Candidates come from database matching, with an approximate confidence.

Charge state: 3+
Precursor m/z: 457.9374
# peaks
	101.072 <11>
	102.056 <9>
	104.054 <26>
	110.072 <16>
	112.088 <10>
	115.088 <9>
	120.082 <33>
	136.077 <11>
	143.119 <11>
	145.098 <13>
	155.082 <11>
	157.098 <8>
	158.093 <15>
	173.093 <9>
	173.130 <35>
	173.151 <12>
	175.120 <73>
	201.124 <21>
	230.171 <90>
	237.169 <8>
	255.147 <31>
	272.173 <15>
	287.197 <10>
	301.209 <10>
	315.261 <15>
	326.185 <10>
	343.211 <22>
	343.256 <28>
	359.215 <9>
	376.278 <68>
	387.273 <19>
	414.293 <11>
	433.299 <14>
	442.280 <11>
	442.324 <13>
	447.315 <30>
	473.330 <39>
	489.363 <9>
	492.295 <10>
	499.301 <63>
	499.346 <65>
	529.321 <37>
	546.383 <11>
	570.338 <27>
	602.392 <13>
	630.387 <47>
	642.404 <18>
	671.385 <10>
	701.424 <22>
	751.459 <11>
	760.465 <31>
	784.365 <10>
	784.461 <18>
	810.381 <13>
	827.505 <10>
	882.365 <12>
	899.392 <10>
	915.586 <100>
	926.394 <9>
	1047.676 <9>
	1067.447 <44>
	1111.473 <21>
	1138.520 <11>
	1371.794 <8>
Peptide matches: {"[TMT6plex]-IVGMATAGVAPR": 0.99}
PTMs: a TMT 6/10/11-plex tag on the N-terminus
Formula: C57[13C]4H107N16[15N]O16S
Share of listed intensity explained: 43%
Neutral mass: 1370.790 Da
Order not shown by the fragments: none
Peak identities: 175.120 = y1 | 272.173 = y2 | 343.211 = y3 | 442.280 = y4 | 499.301 = y5 | 570.338 = y6 | 671.385 = y7 | 343.256 = b1 | 442.324 = b2 | 499.346 = b3 | 630.387 = b4 | 701.424 = b5 | 158.093 = y1-NH3 | 255.147 = y2-NH3 | 326.185 = y3-NH3 | 784.461 = b6-H2O | 315.261 = a1 | 602.392 = a4 | 104.054 = immonium M | 112.088 = immonium R-NH3 | 230.171 = intact tag

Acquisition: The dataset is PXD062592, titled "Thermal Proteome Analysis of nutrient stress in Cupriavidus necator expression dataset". The sample originates from Cupriavidus necator H16. Conditions of this sample: strain: H16; material: cells. Enzyme used for proteolysis: trypsin. Instrument | Q Exactive. Where isotope peaks gave a fragment's charge, it was converted to its singly charged m/z.